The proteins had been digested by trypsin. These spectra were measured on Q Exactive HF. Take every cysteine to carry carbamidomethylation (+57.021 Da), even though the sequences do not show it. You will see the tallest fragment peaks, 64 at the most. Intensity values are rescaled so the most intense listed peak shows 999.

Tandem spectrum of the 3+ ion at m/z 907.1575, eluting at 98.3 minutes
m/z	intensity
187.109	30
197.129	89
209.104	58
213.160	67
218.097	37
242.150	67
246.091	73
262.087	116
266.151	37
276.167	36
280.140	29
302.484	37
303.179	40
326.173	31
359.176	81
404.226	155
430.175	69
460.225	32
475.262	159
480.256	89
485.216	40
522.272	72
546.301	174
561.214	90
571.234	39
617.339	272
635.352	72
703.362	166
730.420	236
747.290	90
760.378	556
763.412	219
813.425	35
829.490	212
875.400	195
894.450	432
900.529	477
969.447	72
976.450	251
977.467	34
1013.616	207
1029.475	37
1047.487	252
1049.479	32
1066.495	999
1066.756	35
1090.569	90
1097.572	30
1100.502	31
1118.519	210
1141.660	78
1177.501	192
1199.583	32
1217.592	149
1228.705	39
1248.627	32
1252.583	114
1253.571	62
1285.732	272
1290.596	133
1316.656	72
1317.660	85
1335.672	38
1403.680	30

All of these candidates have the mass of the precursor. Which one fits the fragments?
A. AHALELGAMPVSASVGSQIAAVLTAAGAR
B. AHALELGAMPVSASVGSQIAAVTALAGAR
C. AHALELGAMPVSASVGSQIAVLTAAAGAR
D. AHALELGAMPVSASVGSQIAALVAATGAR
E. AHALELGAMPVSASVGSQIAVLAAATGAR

Candidate E: AHALELGAMPVSASVGSQIAVLAAATGAR. Matching the b and y ions to the spectrum gives 17 for A, 16 for B, 18 for C, 19 for D and 21 for E.

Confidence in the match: 0.99
Peak identities:
303.179 → y3
404.226 → y4
475.262 → y5
546.301 → y6
617.339 → y7
730.420 → y8
829.490 → y9
900.529 → y10
1013.616 → y11
1141.660 → y12
1228.705 → y13
1285.732 → y14
209.104 → b2
280.140 → b3
522.272 → b5
635.352 → b6
763.412 → b8
894.450 → b9
1090.569 → b11
1248.627 → b13
1335.672 → b14
1317.660 → b14-H2O
187.109 → VS internal
197.129 → PV internal
213.160 → VL internal
242.150 → QI internal
Likely co-fragmented peptide: NMITGAAQM(ox)DGAILVVAATDGPMAQTR [z=3] - b2 246.091, y2 276.167, b3 359.176, b4 460.225, y6 703.362, y7 760.378, y8 875.400, y9 976.450, y10 1047.487, b12 1177.501, y12 1217.592